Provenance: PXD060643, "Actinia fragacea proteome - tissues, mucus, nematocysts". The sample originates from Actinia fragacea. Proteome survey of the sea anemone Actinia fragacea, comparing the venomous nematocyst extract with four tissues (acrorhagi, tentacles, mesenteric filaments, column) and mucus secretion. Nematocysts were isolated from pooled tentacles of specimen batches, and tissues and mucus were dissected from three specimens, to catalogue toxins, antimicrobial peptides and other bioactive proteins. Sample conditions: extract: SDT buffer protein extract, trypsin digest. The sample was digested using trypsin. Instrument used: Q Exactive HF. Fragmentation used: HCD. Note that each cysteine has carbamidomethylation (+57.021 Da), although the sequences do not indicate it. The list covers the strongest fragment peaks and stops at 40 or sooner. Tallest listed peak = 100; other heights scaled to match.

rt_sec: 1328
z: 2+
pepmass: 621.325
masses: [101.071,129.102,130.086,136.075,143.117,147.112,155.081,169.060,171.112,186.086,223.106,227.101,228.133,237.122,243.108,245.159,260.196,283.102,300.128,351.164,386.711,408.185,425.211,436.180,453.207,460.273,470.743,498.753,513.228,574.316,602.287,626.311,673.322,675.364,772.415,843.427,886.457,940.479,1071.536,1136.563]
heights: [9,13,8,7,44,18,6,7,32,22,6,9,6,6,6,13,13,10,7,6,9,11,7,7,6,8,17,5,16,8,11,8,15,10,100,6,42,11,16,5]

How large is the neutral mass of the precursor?
Evaluating 2 × (m/z − 1.00728) gives 1240.635 Da.

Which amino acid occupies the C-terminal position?
K (lysine).

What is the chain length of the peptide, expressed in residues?
Residue count: 12.

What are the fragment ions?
{"y1 +K": 147.112, "y2 +I": 260.196, "y4 +AE": 460.273, "y5 +N": 574.316, "y6 +T": 675.364, "y7 +P": 772.415, "y7^2+": 386.711, "y8 +N": 886.457, "y10 +GQ": 1071.536, "b2 +GL": 171.112, "b3 +G": 228.133, "y1-H2O": 129.102, "y1-NH3": 130.086, "y9-H2O^2+": 498.753, "b5-NH3": 453.207, "a2": 143.117, "int(GQ)": 186.086, "int(QN)": 243.108, "int(GQN)": 300.128, "int(PTNAE)": 513.228, "int(PTNAEI)": 626.311, "imm(Q)": 101.071}

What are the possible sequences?
* GLGQNPTNAEIK (very strong)

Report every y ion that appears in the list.
y1, y2, y4, y5, y6, y7, y8 and y10.

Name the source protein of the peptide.
Myosin-2 essential light chain-like (LOC116306084, A0A6P8IXX1, Actinia tenebrosa), residues 39 to 50.

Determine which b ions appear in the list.
b2 and b3.

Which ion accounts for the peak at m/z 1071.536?
The identity of the m/z 1071.536 peak is y10: the last 10 residues (GQNPTNAEIK), charge 1+.